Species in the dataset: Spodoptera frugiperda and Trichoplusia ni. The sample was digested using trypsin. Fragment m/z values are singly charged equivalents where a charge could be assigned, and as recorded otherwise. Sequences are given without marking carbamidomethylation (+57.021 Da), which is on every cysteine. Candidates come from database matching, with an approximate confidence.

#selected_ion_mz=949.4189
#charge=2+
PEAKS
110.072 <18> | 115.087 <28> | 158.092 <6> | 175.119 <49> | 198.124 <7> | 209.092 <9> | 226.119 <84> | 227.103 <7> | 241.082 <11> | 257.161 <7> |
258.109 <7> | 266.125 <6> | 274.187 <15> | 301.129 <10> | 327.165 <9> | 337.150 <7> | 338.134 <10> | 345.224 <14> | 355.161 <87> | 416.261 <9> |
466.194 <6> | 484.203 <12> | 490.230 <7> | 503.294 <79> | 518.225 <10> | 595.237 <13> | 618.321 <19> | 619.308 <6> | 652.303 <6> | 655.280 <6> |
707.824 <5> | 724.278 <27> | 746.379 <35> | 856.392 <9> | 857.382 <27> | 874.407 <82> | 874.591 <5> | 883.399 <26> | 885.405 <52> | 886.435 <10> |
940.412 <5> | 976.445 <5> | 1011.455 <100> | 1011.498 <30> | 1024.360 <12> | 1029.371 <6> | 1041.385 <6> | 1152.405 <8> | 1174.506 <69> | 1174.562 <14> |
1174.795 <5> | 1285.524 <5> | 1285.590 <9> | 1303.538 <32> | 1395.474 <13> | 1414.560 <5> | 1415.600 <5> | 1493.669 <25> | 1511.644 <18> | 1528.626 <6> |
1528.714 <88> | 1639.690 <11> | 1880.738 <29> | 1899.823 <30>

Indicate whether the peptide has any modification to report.
Yes, this peptide carries cyclisation to pyroglutamate on the N-terminus.

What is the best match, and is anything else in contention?
[-17.0265]-QEEPQEYHQQDSAAVR
Confidence in the match: 99%
Runners-up: none found

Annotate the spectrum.
110.072 immonium H | 158.092 y1-NH3 | 175.119 y1 | 241.082 b2 | 257.161 y2-NH3 | 274.187 y2 | 337.150 internal EPQ-H2O | 345.224 y3 | 355.161 internal EPQ | 416.261 y4 | 484.203 internal EEPQ | 503.294 y5 | 518.225 internal PQEY | 595.237 b5 | 618.321 y6 | 652.303 y11 2+ | 655.280 internal PQEYH | 707.824 y12-NH3 2+ | 724.278 b6 | 746.379 y7 | 940.412 precursor-H2O 2+ | 1011.498 y9 | 1174.562 y10 | 1285.590 y11-H2O | 1528.714 y13

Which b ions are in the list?
b2, b5 and b6.

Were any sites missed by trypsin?
No site was missed.

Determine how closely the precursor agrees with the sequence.
The m/z should be 949.4192 in theory, so the error is -0.3 ppm.